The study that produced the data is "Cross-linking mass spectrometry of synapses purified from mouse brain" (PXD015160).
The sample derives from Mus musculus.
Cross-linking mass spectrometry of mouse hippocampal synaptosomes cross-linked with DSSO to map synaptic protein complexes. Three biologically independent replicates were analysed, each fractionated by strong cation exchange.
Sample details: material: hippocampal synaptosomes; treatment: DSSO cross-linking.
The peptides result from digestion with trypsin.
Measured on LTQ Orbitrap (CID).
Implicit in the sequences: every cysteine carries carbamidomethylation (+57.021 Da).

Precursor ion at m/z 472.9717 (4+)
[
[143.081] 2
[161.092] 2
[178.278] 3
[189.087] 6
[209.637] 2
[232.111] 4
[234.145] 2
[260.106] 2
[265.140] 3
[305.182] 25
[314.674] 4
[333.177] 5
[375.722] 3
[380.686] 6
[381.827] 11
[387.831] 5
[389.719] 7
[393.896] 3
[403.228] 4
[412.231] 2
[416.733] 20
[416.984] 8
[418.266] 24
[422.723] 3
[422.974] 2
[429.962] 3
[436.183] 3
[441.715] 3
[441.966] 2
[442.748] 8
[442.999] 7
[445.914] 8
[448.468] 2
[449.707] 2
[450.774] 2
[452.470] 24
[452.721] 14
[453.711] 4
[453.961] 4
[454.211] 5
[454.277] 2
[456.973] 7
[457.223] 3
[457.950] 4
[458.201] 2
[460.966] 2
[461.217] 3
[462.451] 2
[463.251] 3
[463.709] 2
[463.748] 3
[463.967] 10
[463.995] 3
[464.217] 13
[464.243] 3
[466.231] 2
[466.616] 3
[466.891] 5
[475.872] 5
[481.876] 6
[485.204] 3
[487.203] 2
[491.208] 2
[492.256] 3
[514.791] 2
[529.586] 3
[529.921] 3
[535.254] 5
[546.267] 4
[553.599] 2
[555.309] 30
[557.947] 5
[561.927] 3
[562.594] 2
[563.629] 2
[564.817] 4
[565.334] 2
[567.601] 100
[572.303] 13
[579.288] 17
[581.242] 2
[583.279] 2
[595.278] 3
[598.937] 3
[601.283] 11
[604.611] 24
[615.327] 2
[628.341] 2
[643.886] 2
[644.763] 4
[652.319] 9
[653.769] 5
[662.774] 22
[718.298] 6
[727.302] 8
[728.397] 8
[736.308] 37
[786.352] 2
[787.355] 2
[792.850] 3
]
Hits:
* STNM(ox)M(ox)GHRVDYFIASK: 99%
Mods: oxidation on M4 and oxidation on M5
Theoretical neutral mass: 1887.8608 Da
Precursor mass error: -1.6 ppm
Bonds covered: 8 of 15
Neutral mass: 1887.858 Da
Fragment matches: 161.092 a2; 189.087 b2; 209.637 y4(2+); 234.145 y2; 305.182 y3; 387.831 b10(3+); 418.266 y4; 456.973 precursor-CH4SO(4+); 457.223 precursor-CH4SO(4+)+i; 491.208 b12(3+); 529.586 y13(3+); 529.921 y13(3+)+i; 565.334 y5; 567.601 y14(3+); 581.242 b10(2+); 601.283 y15(3+); 653.769 b11-H2O(2+); 662.774 b11(2+); 727.302 b12-H2O(2+); 728.397 y6; 736.308 b12(2+); 792.850 b13(2+)